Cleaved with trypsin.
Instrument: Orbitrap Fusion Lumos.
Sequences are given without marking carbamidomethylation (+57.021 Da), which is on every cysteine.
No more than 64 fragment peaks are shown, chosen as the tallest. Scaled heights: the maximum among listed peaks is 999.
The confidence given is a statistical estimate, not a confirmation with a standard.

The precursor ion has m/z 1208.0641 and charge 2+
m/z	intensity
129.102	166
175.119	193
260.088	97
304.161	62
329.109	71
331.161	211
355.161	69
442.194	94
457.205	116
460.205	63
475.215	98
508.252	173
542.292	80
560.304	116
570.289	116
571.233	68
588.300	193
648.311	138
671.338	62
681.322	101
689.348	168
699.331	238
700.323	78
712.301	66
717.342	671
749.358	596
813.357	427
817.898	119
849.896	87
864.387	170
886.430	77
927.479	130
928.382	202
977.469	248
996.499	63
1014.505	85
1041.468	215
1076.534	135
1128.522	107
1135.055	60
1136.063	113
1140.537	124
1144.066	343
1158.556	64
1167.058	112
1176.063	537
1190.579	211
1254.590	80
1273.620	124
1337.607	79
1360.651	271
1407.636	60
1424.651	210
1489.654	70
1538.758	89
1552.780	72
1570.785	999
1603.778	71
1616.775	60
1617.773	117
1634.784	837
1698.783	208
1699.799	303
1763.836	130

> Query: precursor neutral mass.
2414.114 Da, where the mass equals 2 times (m/z − 1.00728).

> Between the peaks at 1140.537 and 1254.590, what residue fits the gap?
The interval measures 114.053 and matches asparagine (N), residue mass 114.043.

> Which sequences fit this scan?
KSDGSLEPLSM(+15.99)NVIDTGM(+15.99)GFER
ID confidence: firm, 99%

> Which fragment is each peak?
| m/z | ion |
|---|---|
| 175.119 | y1 +R |
| 304.161 | y2 +E |
| 508.252 | y4 +GF |
| 813.357 | y7 +TGM(+15.99) |
| 928.382 | y8 +D |
| 1041.468 | y9 +I |
| 1140.537 | y10 +V |
| 1254.590 | y11 +N |
| 1698.783 | y15 |
| 849.896 | y15(2+) |
| 331.161 | b3 +KSD |
| 475.215 | b5 +GS |
| 588.300 | b6 +L |
| 717.342 | b7 +E |
| 927.479 | b9 +PL |
| 1014.505 | b10 +S |
| 648.311 | y6-CH4SO |
| 749.358 | y7-CH4SO |
| 864.387 | y8-CH4SO |
| 977.469 | y9-CH4SO |
| 1076.534 | y10-CH4SO |
| 1190.579 | y11-CH4SO |
| 1424.651 | y13-CH4SO |
| 1634.784 | y15-CH4SO |
| 817.898 | y15-CH4SO(2+) |
| 1763.836 | y16-CH4SO |
| 457.205 | b5-H2O |
| 570.289 | b6-H2O |
| 699.331 | b7-H2O |
| 996.499 | b10-H2O |
| 560.304 | a6 |
| 689.348 | a7 |
| 1176.063 | parent-CH4SO(2+) |
| 260.088 | int(SDG) |
| 1699.799 | y15 iso1 |

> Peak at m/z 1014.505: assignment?
The m/z 1014.505 peak is b10, meaning the first 10 residues (KSDGSLEPLS), charge 1+.

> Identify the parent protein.
Alanine--tRNA ligase (alaS, A0AAD1BIR5), residues 236 to 257.

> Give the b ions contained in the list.
b3, b5, b6, b7, b9 and b10.

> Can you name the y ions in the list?
y1, y2, y4, y7, y8, y9, y10, y11 and y15.